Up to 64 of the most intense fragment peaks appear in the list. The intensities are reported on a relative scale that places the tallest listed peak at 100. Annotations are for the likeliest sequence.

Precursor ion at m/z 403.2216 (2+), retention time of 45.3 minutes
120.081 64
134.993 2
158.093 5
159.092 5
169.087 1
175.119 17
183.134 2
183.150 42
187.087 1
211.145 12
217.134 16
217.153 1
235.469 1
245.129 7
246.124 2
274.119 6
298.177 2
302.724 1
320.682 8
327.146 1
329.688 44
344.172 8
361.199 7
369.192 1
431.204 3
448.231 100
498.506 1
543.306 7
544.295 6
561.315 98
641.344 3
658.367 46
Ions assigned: 175.119 is y1, 361.199 is y2, 448.231 is y3, 561.315 is y4, 658.367 is y5, 329.688 is y5^2, 245.129 is b2, 158.093 is y1-NH3, 344.172 is y2-NH3, 431.204 is y3-NH3, 543.306 is y4-H2O, 641.344 is y5-NH3, 320.682 is y5-H2O^2, 217.134 is a2, 183.150 is int. PL-CO, 211.145 is int. PL, 246.124 is int. SW-CO, 274.119 is int. SW, 298.177 is int. PLS, 120.081 is imm F, 159.092 is imm W
Likeliest peptide: FPLSWR, probability 99%
Modifications: none
Calculated mass: 804.4283 Da
Share of listed intensity explained: 96%
Bonds covered: 5 of 5
Protein match: Myeloid-associated differentiation marker (MYADM, Q96S97)
Organism: Homo sapiens
Neutral mass: 804.429 Da
Residues the ladder does not order: none

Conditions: Material from Homo sapiens was analysed. For digestion, trypsin was used. Precursors were fragmented using HCD.